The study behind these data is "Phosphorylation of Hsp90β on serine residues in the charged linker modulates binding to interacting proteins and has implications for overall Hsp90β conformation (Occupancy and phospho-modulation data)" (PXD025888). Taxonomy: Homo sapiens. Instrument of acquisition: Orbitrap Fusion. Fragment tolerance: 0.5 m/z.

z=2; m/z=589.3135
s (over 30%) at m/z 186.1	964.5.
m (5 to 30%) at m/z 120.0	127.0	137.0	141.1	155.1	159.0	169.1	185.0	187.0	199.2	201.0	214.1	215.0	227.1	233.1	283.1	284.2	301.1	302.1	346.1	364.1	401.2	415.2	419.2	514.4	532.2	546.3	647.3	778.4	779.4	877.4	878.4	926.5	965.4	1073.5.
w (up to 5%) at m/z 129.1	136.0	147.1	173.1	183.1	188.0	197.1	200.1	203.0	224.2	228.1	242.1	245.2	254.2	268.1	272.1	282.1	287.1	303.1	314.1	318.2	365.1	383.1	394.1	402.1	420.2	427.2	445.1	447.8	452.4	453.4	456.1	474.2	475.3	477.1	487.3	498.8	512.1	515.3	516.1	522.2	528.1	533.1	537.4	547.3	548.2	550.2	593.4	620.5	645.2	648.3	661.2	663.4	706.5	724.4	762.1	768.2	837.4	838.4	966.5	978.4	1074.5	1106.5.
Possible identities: {"NVSVMTMIFK(+8.01)": "near certain"}
Modified residues: a heavy SILAC label on K10; Formula: C46[13C]6H88N10[15N]2O14S2; Precursor mass error: -0.2 ppm; Organism: Homo sapiens; Measured neutral mass: 1176.612 Da
Peak labels:
120.0	imm F
155.1	y(1)
186.1	a(2)
197.1	b(2)-NH3
214.1	b(2)
283.1	b(3)-H2O
301.1	b(3)
302.1	y(2)
383.1	b(4)-NH3
415.2	y(3)
532.2	y(9)++
546.3	y(4)
547.3	y(4) isotope
647.3	y(5)
648.3	y(5) isotope
778.4	y(6)
779.4	y(6) isotope
877.4	y(7)
964.5	y(8)
965.4	y(8) isotope